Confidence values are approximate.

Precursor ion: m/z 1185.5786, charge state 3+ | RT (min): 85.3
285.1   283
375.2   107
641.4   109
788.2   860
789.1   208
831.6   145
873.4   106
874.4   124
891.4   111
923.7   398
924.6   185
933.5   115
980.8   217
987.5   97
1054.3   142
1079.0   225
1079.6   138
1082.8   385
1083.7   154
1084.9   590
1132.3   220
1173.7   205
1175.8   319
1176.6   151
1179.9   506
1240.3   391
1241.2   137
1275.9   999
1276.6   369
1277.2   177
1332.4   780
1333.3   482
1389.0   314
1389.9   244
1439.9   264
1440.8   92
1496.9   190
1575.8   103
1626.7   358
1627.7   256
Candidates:
1) GGTSPYNTLIAESVGFNPSSPPVFN(deam)SPGSYREPK [tentative]
2) GGTSPYNTLIAESVGFN(deam)PSSPPVFNSPGSYREPK [doubtful]
3) GGTSPYNTLIAESVGFNPSSPPVFNSPGSYREPK with an M+1 precursor [doubtful]
Protein: Adhesion G protein-coupled receptor L1 (Adgrl1, Q80TR1)
Position in protein: 1189-1222
Observed mass: 3553.714 Da
Ion assignments under the best match:
mz,ion
1275.9,y24^2
1332.4,y25^2
1084.9,y30^3
1179.9,prec-18^3
923.7,y17^2
1240.3,y23^2
1082.8,y20^2
1626.7,y30^2
1175.8,y22^2
1389.0,b28^2 or y26^2
285.1,b4-18
1439.9,y27^2
1132.3,y21^2
980.8,y18^2
1496.9,y28^2
1054.3,y19^2
874.4,b9-17
933.5,y8
891.4,b9
873.4,b9-18
1575.8,y14
987.5,b10-17

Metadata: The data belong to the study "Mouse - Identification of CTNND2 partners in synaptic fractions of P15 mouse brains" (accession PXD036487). Organism of origin: Mus musculus. Experimental condition: strain: Swiss; material: brain synaptic membrane fraction; time: postnatal day 15. Protease used: trypsin. Fragmentation was carried out by HCD, with Orbitrap Fusion as the instrument. Fragment masses are of low resolution, good to about 0.5 m/z.